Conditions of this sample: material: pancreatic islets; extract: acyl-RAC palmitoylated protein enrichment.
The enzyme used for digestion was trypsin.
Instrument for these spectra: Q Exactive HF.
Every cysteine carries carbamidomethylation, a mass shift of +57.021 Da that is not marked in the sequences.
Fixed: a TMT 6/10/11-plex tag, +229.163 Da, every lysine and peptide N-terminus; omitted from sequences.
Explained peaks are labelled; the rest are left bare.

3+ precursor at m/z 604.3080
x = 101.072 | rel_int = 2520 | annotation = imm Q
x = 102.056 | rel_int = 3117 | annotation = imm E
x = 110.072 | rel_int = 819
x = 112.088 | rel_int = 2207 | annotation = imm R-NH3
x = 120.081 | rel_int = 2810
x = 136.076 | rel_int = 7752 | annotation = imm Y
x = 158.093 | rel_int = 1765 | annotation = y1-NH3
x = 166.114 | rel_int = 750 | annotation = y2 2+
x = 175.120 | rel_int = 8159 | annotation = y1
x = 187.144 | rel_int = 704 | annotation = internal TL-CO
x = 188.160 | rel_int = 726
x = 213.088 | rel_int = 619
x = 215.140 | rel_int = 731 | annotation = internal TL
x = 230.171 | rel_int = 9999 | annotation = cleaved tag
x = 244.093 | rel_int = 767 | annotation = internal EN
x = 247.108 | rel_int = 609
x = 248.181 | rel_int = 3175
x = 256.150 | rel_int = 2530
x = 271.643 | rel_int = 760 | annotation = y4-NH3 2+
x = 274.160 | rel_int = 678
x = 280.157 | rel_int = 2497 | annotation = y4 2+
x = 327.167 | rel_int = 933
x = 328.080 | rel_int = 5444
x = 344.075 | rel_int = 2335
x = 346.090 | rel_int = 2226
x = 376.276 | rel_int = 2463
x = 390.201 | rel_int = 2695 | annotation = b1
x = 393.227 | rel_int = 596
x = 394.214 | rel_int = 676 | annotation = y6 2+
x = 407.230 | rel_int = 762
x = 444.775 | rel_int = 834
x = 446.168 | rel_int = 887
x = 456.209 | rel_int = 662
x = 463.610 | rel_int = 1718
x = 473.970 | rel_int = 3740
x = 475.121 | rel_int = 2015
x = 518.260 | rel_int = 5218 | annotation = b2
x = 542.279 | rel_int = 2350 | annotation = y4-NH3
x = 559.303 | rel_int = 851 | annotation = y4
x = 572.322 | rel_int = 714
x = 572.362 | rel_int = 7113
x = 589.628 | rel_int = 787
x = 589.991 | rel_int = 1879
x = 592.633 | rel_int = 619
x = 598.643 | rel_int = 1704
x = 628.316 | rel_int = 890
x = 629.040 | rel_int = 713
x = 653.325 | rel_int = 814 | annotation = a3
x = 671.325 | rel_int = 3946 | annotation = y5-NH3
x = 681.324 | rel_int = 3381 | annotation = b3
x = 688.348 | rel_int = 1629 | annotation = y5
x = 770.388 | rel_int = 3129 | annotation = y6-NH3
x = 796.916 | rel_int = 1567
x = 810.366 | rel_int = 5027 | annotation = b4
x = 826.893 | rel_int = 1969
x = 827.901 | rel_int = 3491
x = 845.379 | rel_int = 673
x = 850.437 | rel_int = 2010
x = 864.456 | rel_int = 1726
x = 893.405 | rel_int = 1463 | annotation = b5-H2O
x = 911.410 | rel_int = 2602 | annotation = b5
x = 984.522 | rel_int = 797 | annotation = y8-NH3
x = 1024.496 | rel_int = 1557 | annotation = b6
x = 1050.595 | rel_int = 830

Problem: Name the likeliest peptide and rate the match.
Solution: CQYETLVENNRR, probability 99%

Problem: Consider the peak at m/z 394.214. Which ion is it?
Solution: Peak m/z 394.214 -> y6 2+: the last 6 residues (VENNRR), charge 2+.

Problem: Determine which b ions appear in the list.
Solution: b1, b2, b3, b4, b5 and b6.

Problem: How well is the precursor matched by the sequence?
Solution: A theoretical m/z of 604.3071 puts the error at +1.5 ppm.

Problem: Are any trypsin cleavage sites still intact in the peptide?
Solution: The number of missed sites is 1: after R11.